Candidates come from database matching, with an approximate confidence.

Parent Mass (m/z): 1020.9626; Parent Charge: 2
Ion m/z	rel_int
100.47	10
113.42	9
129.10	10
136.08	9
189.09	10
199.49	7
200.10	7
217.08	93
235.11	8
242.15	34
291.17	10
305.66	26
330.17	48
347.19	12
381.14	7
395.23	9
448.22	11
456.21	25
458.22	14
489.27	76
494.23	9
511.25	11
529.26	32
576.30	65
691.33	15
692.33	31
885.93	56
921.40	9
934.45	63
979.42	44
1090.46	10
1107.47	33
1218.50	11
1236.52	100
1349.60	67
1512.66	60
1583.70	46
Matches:
#1 SELQAYIEQC(cam)QDSPTSGK (99%)
Formula: C84H133N23O34S
Precursor error: +0.0 ppm
Share of listed intensity explained: 82%
Bond coverage: 12 of 17
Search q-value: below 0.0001
From protein: Mucolipin-1 (Mcoln1, Q99J21)
Residues: 535-552
Taxon: Mus musculus
Measured neutral mass: 2039.911 Da
Order not shown by the fragments: S1-E2, C10-Q11, P14-T15, S16-K18
Fragment matches: 129.10 y1-H2O, 136.08 imm Y, 189.09 a2, 200.10 internal QA, 217.08 b2, 235.11 internal AY, 242.15 internal LQ, 291.17 y3, 330.17 b3, 458.22 b4, 489.27 y5, 511.25 b5-H2O, 529.26 b5, 576.30 y6, 691.33 y7, 692.33 b6, 934.45 b8, 979.42 y9, 1107.47 y10, 1218.50 y11-H2O, 1236.52 y11, 1349.60 y12, 1512.66 y13, 1583.70 y14

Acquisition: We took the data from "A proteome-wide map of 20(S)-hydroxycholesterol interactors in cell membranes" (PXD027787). Taxonomy: Mus musculus. The peptides result from digestion with trypsin. Fragmentation by HCD.